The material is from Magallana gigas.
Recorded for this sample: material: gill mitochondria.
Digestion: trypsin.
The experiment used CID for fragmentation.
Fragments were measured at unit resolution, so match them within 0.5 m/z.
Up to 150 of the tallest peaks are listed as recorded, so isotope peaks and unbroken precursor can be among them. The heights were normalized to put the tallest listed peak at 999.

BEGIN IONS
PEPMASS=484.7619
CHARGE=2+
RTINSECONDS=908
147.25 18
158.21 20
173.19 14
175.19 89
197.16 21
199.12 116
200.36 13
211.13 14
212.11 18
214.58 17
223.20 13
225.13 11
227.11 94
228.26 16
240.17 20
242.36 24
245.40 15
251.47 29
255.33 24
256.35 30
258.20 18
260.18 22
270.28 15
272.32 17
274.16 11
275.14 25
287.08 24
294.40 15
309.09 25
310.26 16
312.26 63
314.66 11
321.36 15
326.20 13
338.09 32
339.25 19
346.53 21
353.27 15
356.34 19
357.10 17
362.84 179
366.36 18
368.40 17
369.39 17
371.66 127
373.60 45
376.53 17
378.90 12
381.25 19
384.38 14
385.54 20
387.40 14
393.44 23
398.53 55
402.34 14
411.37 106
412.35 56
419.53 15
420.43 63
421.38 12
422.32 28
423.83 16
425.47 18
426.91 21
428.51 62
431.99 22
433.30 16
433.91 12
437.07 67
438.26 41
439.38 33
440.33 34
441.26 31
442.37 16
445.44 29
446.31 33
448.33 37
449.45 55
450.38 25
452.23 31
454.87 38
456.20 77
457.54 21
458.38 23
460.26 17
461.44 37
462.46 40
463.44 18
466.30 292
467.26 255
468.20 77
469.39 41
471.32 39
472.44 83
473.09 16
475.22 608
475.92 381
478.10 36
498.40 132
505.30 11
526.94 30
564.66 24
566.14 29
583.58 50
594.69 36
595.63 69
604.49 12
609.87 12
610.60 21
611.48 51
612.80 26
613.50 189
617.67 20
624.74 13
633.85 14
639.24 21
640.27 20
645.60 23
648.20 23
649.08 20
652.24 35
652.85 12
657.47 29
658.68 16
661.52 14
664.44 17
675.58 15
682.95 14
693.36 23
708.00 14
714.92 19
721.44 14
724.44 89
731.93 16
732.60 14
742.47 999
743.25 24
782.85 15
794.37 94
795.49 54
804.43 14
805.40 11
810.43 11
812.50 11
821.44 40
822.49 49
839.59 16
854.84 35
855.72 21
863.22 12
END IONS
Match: LIEDSVHR [firm, 99%]
Mods: none
Formula: C41H69N13O14
Monoisotopic mass: 967.5087 Da
Error: +0.6 ppm
Intensity explained: 37%
Neutral mass: 967.509 Da
Stretches of unproven order: none
What each peak is: 158.21 -> y1-17 | 175.19 -> y1 | 227.11 -> b2 | 312.26 -> y2 | 362.84 -> y6-18^2 | 371.66 -> y6^2 | 411.37 -> y3 | 471.32 -> b4 | 475.92 -> p-18^2 | 498.40 -> y4 | 613.50 -> y5 | 657.47 -> b6 | 724.44 -> y6-18 | 742.47 -> y6 | 794.37 -> b7 | 795.49 -> b7 13C